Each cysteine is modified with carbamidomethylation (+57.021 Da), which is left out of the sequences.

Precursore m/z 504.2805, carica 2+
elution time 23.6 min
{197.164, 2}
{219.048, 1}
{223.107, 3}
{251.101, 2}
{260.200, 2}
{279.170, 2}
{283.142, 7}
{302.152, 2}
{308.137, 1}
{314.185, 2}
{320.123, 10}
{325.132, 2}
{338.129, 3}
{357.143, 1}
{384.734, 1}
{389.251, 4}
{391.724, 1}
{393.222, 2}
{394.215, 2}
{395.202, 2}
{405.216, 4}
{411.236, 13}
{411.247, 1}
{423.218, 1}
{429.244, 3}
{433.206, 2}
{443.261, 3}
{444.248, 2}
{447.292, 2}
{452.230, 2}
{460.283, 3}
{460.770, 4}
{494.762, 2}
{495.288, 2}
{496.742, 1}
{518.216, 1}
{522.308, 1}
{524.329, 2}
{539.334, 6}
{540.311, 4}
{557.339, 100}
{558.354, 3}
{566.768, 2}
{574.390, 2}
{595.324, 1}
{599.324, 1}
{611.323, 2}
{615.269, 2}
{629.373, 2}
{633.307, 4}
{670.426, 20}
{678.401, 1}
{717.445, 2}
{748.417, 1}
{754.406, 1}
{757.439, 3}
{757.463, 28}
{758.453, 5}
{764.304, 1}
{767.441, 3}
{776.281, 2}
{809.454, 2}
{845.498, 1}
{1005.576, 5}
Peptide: SYSIPANKK
Conf.: high, 99%
Molecular formula: C45H74N12O14
Calculated mass: 1006.5447 Da
Error: +1.7 ppm
Bonds covered: 6 of 8
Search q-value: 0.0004
Termini: one end was not made by the enzyme
Order taken from the database: N7-K9
What each peak is: y5 (557.339) | y7 (757.463) | y6 (670.426) | int. PANK (411.236) | b3-H2O (320.123) | int. PAN (283.142) | y3 (389.251) | y5-NH3 (540.311) | y8++ (460.770) | b3 (338.129) | a2 (223.107) | y4 (460.283) | y4-NH3 (443.261) | b2 (251.101) | b4-H2O (433.206) | y5++ (279.170)

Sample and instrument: The sample was sourced from Chryseobacterium nematophagum. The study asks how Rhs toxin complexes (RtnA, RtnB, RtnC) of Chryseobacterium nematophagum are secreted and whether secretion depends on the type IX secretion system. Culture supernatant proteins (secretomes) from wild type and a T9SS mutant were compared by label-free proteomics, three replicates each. Digest: trypsin. Acquisition was done on timsTOF HT.